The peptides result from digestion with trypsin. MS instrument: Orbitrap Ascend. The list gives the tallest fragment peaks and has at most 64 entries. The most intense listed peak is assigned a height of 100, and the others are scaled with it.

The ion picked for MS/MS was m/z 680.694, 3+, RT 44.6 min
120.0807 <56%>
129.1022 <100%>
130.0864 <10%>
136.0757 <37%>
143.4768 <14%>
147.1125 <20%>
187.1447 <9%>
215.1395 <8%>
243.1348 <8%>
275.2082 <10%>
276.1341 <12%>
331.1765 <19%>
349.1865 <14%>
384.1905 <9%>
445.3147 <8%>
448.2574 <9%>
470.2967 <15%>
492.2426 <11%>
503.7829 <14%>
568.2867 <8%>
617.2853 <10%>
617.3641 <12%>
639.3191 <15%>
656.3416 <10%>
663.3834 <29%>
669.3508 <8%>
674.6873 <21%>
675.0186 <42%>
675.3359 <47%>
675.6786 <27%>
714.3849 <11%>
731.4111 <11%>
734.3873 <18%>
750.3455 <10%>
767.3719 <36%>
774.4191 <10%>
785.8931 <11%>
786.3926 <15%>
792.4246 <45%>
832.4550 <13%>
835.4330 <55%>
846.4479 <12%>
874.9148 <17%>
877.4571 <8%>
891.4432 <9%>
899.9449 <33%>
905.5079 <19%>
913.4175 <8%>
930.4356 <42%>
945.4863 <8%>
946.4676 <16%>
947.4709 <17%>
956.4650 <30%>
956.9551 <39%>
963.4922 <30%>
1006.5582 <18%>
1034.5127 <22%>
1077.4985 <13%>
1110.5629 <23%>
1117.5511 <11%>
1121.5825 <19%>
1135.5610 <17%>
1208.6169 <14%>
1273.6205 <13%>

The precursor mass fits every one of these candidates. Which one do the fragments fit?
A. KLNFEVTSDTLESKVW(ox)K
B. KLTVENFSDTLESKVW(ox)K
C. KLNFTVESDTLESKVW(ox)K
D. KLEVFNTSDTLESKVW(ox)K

KLEVFNTSDTLESKVW(ox)K, candidate D. For the b and y ions, the match counts are 18 for A, 17 for B, 17 for C and 22 for D.

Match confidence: probable
Annotated peaks: 147.1125: y1 | 349.1865: y2 | 448.2574: y3 | 663.3834: y5 | 792.4246: y6 | 905.5079: y7 | 1006.5582: y8 | 503.7829: y8++ | 1121.5825: y9 | 1208.6169: y10 | 785.8931: y13++ | 835.4330: y14++ | 899.9449: y15++ | 470.2967: b4 | 617.3641: b5 | 731.4111: b6 | 832.4550: b7 | 1034.5127: b9 | 1135.5610: b10 | 568.2867: b10++ | 846.4479: b15++ | 947.4709: b16++ | 129.1022: y1-H2O | 130.0864: y1-NH3 | 331.1765: y2-H2O | 774.4191: y6-H2O | 891.4432: y15-NH3++ | 714.3849: b6-NH3 | 1117.5511: b10-H2O | 674.6873: precursor-H2O+++ | 675.0186: precursor-NH3+++ | 187.1447: int TL-CO | 215.1395: int TL | 243.1348: int LE | 120.0807: immonium F | 786.3926: y13++ 13C